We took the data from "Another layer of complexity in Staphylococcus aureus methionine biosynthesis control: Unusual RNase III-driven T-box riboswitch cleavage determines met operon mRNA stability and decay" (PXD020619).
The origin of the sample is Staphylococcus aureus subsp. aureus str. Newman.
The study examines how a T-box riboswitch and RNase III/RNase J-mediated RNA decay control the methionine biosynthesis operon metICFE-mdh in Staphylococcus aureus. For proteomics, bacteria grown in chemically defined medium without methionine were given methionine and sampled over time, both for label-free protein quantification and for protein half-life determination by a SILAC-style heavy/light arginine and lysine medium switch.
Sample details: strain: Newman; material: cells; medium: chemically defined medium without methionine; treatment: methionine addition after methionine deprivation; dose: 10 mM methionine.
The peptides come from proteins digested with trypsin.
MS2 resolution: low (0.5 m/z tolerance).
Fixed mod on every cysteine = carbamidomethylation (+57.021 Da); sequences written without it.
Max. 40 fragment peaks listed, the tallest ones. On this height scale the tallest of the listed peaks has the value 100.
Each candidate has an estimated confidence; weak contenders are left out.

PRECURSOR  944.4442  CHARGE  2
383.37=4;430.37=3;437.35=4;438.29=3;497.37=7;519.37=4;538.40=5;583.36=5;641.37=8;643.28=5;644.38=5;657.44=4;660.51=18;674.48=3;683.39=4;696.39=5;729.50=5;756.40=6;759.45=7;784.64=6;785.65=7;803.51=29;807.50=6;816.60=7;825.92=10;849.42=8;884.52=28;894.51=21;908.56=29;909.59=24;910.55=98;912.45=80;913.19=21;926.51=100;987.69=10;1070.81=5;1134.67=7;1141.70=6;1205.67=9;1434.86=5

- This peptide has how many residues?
  The peptide has 17 residues.

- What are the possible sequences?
  #1 TK[+8.0142]TDNDAFGAYLHM[+15.9949]GGR[+10.0083] (probable, 95%)

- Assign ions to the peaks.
  b8-NH3 (884.52) | y15²⁺ (825.92) | y9 (987.69) | y11 (1205.67) | y10 (1134.67) | y13 (1434.86) | y6 (696.39) | y5 (583.36) | b4-NH3 (437.35) | b6 (683.39)